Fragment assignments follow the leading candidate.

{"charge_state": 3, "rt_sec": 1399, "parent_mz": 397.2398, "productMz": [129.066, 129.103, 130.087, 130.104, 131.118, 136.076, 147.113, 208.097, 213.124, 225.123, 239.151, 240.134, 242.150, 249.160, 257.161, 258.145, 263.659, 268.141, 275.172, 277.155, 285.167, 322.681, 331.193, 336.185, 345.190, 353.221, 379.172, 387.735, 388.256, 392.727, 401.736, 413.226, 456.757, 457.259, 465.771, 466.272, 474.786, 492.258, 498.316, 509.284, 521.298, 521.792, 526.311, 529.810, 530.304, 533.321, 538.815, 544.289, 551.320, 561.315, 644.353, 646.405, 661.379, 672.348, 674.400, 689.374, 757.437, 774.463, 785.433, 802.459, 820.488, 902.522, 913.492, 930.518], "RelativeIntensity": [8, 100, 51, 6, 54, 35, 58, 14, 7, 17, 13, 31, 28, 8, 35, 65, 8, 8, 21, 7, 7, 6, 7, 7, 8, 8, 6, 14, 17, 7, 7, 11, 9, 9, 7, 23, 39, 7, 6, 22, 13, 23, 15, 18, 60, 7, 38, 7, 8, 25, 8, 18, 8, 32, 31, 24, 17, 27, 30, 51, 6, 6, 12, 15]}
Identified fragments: 147.113 [y1], 275.172 [y2], 388.256 [y3], 551.320 [y4], 474.786 [y7^2], 538.815 [y8^2], 242.150 [b2], 526.311 [b4], 263.659 [b4^2], 802.459 [b6], 401.736 [b6^2], 129.103 [y1-18], 130.087 [y1-17], 257.161 [y2-18], 258.145 [y2-17], 466.272 [y7-17^2], 530.304 [y8-17^2], 225.123 [b2-17], 509.284 [b4-17], 785.433 [b6-17], 392.727 [b6-18^2], 498.316 [a4], 774.463 [a6], 249.160 [internal LY-28], 277.155 [internal LY], 285.167 [internal QR], 413.226 [internal QQR], 561.315 [internal QRLY], 136.076 [Y immonium], 130.104 [y1-18 M+1]
Proposed peptides:
* LQQRLYLQK | 99%
Molecular formula: C54H92N16O14
Share of listed intensity explained: 64%
Bond coverage: 7 of 8
Neutral mass: 1188.698 Da

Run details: Experimental condition: run type: standard. MS2 fragmentation method: HCD. These are synthetic peptides, not a digest.